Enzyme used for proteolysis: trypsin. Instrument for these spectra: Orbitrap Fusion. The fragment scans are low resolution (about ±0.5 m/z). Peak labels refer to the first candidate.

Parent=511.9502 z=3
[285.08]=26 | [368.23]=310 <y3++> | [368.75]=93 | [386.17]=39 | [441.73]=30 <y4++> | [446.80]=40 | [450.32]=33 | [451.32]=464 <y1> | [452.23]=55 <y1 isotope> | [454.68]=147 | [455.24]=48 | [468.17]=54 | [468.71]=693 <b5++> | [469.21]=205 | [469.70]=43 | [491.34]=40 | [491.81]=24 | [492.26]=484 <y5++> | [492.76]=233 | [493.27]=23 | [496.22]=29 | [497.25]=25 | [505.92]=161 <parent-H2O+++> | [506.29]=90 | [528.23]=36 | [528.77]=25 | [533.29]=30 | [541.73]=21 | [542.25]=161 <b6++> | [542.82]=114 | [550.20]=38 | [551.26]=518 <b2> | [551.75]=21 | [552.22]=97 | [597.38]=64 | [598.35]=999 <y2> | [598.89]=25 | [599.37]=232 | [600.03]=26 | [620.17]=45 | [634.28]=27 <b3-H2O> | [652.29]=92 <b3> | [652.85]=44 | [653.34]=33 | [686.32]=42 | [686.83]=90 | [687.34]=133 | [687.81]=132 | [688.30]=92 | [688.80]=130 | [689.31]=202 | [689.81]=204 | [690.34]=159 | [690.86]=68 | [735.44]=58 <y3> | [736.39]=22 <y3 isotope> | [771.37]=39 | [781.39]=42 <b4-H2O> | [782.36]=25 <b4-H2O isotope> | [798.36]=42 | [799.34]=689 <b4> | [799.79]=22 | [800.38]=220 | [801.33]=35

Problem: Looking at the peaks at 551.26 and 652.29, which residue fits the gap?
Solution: The interval measures 101.03 and matches threonine (T), residue mass 101.05.

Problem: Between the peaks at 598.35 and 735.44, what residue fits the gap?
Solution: They sit 137.09 apart, and that matches histidine (H) (residue mass 137.06).

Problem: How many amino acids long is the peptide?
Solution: Number of residues: 7.

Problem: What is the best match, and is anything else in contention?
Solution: [TMTpro]-MDTFHFK[TMTpro] (high, 99%)

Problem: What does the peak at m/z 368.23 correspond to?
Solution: The identity of the m/z 368.23 peak is y3++: the last 3 residues (HFK), charge 2+.

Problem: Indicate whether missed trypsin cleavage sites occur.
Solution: None present.

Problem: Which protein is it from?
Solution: Plasma protease C1 inhibitor (SERPING1, F7F4G6), residues 437 to 443 (not unique: other genes encoding it, 1).